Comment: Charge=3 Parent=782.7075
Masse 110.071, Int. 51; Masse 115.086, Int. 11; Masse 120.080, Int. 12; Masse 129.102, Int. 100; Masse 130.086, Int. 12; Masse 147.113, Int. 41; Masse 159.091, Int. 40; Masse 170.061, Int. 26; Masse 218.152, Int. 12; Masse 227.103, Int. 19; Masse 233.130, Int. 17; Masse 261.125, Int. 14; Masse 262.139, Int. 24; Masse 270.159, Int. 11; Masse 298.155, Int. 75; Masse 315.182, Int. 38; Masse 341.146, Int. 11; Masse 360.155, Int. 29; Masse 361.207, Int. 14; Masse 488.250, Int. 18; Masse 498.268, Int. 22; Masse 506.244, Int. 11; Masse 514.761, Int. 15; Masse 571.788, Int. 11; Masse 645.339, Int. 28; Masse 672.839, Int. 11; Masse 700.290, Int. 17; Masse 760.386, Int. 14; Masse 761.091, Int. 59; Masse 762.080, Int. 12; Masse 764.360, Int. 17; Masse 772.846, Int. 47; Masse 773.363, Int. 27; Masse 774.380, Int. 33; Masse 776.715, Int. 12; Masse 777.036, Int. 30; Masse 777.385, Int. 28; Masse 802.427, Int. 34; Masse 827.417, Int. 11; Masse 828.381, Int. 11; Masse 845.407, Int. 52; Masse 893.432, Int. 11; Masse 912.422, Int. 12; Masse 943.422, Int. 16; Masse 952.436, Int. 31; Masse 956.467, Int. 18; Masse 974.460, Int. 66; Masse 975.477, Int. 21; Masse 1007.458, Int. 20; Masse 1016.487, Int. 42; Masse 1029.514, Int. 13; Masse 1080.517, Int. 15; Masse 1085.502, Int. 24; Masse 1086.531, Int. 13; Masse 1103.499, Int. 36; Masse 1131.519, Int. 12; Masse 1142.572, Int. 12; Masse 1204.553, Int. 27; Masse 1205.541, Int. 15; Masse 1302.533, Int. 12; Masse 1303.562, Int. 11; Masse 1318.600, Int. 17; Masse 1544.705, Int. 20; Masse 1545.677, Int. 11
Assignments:
147.11  y1 +K
262.14  y2 +D
361.21  y3 +V
498.27  y4 +H
645.34  y5 +F
774.38  y6 +E
845.41  y7 +A
974.46  y8 +E
1103.50  y9 +E
1204.55  y10 +T
1318.60  y11 +N
1544.71  y13 +PE
772.85  y13^2
952.44  y16^2 +PFD
1016.49  y17^2 +K
1080.52  y18^2 +K
315.18  b2 +WK
802.43  b6
514.76  b8^2 +PE
1142.57  b9 +N
571.79  b9^2
129.10  y1-18
130.09  y1-17
827.42  y7-18
828.38  y7-17
1085.50  y9-18
943.42  y16-18^2
1007.46  y17-18^2
298.16  b2-17
506.24  b8-17^2
776.72  p-18^3
777.04  p-17^3
227.10  PE internal
341.15  PEN internal
360.16  PFD internal
488.25  KPFD internal
700.29  PFDPEN internal
110.07  immonium H
120.08  immonium F
159.09  immonium W
Possible identities:
* WKKPFDPENTEEAEFHVDK, probability 0.99
Elemental formula: C107H152N26O34 | Calculated monoisotopic mass: 2345.0964 Da | Error: +1.8 ppm | Share of listed intensity explained: 74% | Bond coverage: 15 of 18 | Source protein: Alpha-1-antitrypsin 1-2 (Serpina1b, P22599) | Position in protein: 212-230 | Order not fixed by the main ion series: P4-D6, P7-E8

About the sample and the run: The study covers Homo sapiens and Mus musculus. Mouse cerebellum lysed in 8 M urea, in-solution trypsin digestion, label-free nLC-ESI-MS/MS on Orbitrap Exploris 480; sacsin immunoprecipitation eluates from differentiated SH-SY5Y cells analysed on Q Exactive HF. Enzyme: trypsin. Fragmentation = HCD.